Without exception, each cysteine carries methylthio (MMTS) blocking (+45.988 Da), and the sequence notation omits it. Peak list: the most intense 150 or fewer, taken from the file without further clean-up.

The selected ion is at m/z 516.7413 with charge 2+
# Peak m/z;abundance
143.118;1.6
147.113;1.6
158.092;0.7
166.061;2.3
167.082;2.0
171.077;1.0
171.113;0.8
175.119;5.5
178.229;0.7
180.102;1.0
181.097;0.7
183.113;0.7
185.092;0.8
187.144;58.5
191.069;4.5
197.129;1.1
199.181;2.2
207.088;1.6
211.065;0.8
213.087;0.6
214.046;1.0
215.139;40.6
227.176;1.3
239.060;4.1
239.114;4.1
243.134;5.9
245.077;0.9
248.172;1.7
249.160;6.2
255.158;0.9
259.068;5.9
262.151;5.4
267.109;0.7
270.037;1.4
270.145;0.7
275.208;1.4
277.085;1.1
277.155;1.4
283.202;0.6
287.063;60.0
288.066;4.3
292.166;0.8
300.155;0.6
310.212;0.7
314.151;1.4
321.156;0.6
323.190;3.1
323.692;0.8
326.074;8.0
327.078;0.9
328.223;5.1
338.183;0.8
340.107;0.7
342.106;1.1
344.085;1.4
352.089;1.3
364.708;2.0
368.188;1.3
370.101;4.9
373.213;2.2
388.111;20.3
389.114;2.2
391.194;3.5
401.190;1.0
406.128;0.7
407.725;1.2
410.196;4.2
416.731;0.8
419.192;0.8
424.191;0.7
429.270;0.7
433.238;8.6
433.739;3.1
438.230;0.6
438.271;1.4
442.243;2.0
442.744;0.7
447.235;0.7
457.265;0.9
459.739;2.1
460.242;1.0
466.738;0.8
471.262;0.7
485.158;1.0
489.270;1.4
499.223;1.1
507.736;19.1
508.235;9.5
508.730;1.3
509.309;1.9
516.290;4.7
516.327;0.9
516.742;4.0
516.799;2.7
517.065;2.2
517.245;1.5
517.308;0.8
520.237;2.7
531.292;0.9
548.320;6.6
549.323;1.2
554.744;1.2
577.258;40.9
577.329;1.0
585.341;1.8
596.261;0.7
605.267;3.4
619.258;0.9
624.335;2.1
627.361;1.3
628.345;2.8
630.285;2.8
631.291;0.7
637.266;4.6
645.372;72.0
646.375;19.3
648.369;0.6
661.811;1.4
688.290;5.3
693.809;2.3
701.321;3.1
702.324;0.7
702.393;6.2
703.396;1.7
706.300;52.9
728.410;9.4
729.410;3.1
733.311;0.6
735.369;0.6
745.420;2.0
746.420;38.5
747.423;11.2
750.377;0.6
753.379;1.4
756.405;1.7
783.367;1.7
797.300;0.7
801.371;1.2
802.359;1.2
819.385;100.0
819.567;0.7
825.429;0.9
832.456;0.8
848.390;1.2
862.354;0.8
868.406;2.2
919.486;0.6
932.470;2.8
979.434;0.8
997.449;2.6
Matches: {"CHTPPLYR": 0.99}
Mass error: -0.0 ppm
Bond coverage: 6 of 7
Protein: Large ribosomal subunit protein eL20 (Rpl18a, P62717)
Position in protein: 22-29
Protein's organism: Mus musculus
Observed mass: 1031.468 Da
Residues whose order the peaks leave open: P5-L6
Marked peaks: y1-NH3+ 158.092, y1+ 175.119, a2+ 259.068, b2+ 287.063, b2+ isotope 288.066, y2-NH3+ 321.156, y5++ 323.190, y5++ isotope 323.692, y2+ 338.183, y6-H2O++ 364.708, b3-H2O+ 370.101, b3+ 388.111, b3+ isotope 389.114, y7-H2O++ 433.238, y7-H2O++ isotope 433.739, y7++ 442.243, y7++ isotope 442.744, int PPLY 471.262, precursor-H2O++ 507.736, precursor-H2O++ isotope 508.235, precursor++ 516.742, precursor++ isotope 517.245, y4-NH3+ 531.292, y4+ 548.320, y4+ isotope 549.323, y5-NH3+ 628.345, y5+ 645.372, y5+ isotope 646.375, y6-H2O+ 728.410, y6-H2O+ isotope 729.410, y6+ 746.420, y6+ isotope 747.423
Probable second peptide in the scan: TLLEGEESR [z=2] - b2+ 215.139, y2+ 262.151, b3+ 328.223, y3+ 391.194, b4+ 457.265, y4+ 520.237, y5+ 577.258, y6+ 706.300, y7+ 819.385, y8+ 932.470

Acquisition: Species sampled: Mus musculus. Conditions of this sample: strain: TSGFP trophoblast stem cell line; material: trophoblast stem cells; genotype: Tbl1x-3xFlag overexpression; treatment: PD0325901; dose: 3 µM; extract: anti-FLAG co-immunoprecipitation of nuclear extract, on-bead digest; method: Orbitrap Fusion Lumos. Cleaved with trypsin. Fragmentation: HCD.